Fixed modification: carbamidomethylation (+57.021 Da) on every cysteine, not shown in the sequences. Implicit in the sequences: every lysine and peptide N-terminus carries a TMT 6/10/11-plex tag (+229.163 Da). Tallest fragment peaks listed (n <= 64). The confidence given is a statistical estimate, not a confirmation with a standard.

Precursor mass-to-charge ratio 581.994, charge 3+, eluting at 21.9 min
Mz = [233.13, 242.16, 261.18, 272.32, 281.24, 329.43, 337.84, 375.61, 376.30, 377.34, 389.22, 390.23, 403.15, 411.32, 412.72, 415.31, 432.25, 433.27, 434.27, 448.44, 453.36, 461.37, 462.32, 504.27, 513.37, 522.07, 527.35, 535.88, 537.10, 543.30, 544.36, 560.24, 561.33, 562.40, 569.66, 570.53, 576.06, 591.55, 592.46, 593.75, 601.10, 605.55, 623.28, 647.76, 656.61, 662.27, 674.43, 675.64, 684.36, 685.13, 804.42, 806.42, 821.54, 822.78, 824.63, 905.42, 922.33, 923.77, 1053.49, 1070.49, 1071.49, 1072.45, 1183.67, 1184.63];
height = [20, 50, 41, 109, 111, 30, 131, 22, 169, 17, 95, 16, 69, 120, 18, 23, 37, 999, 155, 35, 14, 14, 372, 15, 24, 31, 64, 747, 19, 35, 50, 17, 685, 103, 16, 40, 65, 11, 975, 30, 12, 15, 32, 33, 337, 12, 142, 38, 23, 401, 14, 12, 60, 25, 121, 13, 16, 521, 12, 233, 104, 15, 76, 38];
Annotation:
376.30	y1 +K
433.27	y2 +G
281.24	y3^2+ +Q
674.43	y4 +L
337.84	y4^2+
821.54	y5 +F
411.32	y5^2+
623.28	b3 +EYT
824.63	b5 +SN
462.32	b6^2+ +V
1070.49	b7 +F
535.88	b7^2+
1183.67	b8 +L
592.46	b8^2+
656.61	b9^2+ +Q
685.13	b10^2+ +G
415.31	y2-H2O
543.30	y3-H2O
544.36	y3-NH3
684.36	y10-H2O^2+
561.33	y3 or y8^2+
576.06	precursor-H2O^3+
377.34	y1 isotope
434.27	y2 isotope
1071.49	b7 isotope
1184.63	b8 isotope
ID: EYTSNVFLQGK (confidence 0.99)
Modifications: only the fixed ones
Formula: C74[13C]8H128N16[15N]2O23
Explained intensity: 79%
Bond coverage: 7 of 10
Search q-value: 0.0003
Protein: Mitochondrial genome maintenance exonuclease 1 (MGME1, Q9BQP7)

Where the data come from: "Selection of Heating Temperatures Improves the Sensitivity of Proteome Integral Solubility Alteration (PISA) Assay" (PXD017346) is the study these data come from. The analysed material came from Homo sapiens. Sample conditions: material: cell line lysate. The digestion used trypsin. Measured on Orbitrap Fusion (CID). The fragment scans are low resolution (about ±0.5 m/z).